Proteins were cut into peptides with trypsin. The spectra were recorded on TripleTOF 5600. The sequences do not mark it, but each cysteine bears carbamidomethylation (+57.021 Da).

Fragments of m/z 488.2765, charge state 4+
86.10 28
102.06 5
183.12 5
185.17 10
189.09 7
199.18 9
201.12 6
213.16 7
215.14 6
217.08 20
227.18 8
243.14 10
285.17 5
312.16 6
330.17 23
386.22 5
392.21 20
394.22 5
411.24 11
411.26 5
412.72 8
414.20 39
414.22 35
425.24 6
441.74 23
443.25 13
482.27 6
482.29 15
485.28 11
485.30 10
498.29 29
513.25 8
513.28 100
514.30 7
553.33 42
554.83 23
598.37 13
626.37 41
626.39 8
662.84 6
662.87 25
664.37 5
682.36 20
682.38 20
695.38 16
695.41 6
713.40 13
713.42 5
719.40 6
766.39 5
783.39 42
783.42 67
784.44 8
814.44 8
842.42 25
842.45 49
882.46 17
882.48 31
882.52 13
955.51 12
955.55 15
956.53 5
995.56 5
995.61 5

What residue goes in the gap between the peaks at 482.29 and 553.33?
The step is 71.04; alanine (A) has residue mass 71.04 and matches it.

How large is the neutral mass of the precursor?
A neutral mass of 1949.077 Da follows from (m/z − 1.00728) × 4.

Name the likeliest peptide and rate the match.
RQEVISELLVTEAAHVR [confident, 99%]

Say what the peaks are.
{"y3": 411.24, "y4": 482.29, "y5": 553.33, "y6": 682.36, "y7": 783.42, "y7^2+": 392.21, "y8": 882.48, "y8^2+": 441.74, "y9": 995.56, "y9^2+": 498.29, "y10^2+": 554.83, "y12^2+": 662.87, "y13^2+": 719.40, "b2": 285.17, "b3": 414.20, "b4": 513.28, "b5": 626.37, "b6": 713.40, "b7": 842.45, "b8": 955.51, "y3-NH3": 394.22, "y6-H2O": 664.37, "y7-NH3": 766.39, "b6-H2O": 695.38, "b7-H2O^2+": 412.72, "a3": 386.22, "a5": 598.37, "VI-CO internal": 185.17, "SE-CO internal": 189.09, "IS internal": 201.12, "VI internal": 213.16, "SE internal": 217.08, "LL internal": 227.18, "ISE-H2O internal": 312.16, "ISE internal": 330.17, "ISEL internal": 443.25, "Imm-L/I": 86.10, "Imm-E": 102.06}

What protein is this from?
Rho guanine nucleotide exchange factor 1 (ARHGEF1, Q92888), residues 417 to 433.

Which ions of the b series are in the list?
b2, b3, b4, b5, b6, b7 and b8.